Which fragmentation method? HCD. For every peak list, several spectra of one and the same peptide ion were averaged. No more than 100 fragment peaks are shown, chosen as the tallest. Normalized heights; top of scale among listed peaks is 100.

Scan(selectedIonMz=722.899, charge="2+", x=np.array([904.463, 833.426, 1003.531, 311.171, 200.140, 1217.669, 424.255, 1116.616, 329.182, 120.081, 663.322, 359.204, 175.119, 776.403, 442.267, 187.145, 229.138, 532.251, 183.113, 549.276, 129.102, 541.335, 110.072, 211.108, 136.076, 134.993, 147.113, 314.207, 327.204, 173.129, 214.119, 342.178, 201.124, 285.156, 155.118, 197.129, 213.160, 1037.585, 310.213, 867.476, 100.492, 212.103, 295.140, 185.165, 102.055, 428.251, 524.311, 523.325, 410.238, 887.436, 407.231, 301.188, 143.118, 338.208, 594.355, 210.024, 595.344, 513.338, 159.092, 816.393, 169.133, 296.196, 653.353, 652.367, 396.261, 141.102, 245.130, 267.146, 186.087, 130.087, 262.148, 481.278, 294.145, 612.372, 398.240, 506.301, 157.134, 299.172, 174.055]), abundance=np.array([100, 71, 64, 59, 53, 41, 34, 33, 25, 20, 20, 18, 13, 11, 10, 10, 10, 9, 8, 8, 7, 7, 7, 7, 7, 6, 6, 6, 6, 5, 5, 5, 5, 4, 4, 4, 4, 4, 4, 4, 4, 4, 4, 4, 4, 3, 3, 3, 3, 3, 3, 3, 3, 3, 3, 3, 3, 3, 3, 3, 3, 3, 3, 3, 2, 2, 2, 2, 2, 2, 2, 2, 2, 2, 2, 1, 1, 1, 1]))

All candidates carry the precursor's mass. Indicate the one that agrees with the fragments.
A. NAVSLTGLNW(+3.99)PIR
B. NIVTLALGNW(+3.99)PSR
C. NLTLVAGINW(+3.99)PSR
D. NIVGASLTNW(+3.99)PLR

NLTLVAGINW(+3.99)PSR, candidate C. Totals of matched b and y ions: 3 for A, 12 for B, 15 for C and 3 for D.

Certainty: 0.99
Peak labels: imm. W = 159.092, y1+ = 175.119, int. LV-CO = 185.165, a2+ = 200.140, b2-NH3+ = 211.108, int. LV = 213.160, y2+ = 262.148, int. GIN = 285.156, int. TLV-H2O = 296.196, a3+ = 301.188, b3-H2O+ = 311.171, int. TLV = 314.207, b3+ = 329.182, y3-NH3+ = 342.178, y3+ = 359.204, b4-H2O+ = 424.255, b4+ = 442.267, a5+ = 513.338, b5-H2O+ = 523.325, b5-NH3+ = 524.311, y4-NH3+ = 532.251, b5+ = 541.335, y4+ = 549.276, b6-H2O+ = 594.355, b6-NH3+ = 595.344, b6+ = 612.372, b7-NH3+ = 652.367, y5+ = 663.322, y6+ = 776.403, y7-NH3+ = 816.393, y7+ = 833.426, y8-NH3+ = 887.436, y8+ = 904.463, y9+ = 1003.531, y10+ = 1116.616, y11+ = 1217.669